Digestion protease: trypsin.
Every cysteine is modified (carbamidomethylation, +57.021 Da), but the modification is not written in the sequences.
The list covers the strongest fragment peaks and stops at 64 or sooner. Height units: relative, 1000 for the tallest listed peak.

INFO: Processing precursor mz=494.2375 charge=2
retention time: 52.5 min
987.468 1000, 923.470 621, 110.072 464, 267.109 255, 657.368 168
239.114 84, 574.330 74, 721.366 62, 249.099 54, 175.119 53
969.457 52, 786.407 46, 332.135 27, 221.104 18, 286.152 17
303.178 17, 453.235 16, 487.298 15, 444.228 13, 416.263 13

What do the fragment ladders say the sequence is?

The 2+ precursor ion, m/z 494.2375, has neutral mass 986.460 Da.

y series from the C-terminal end, starting value H2O + H+ (19.018):
y1 175.119: +156.101 = R
y2 303.178: +128.059 = Q
y3 416.263: +113.085 = L/I
y4 487.298: +71.035 = A
y5 574.330: +87.032 = S
y6 721.366: +147.036 = M(+15.99)
Gap between the last y ion and the whole peptide (MH+): 266.10 = possibly E + H (order not shown)

These singly charged ions give only part of the sequence: {266.10}M(+15.99)SALQR. Mass does not tell L from I, so L stands for either.

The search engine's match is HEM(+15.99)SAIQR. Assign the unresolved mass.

HE accounts for the 266.10 gap (calc. 266.102).
Calculated mass 986.460 Da; observed 986.460 Da.

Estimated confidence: firm
Peak assignments: 175.119 y1, 303.178 y2, 416.263 y3, 487.298 y4, 574.330 y5, 721.366 y6, 267.109 b2, 286.152 y2-NH3, 657.368 y6-CH4SO, 786.407 y7-CH4SO, 249.099 b2-H2O, 239.114 a2, 987.468 precursor, 110.072 imm H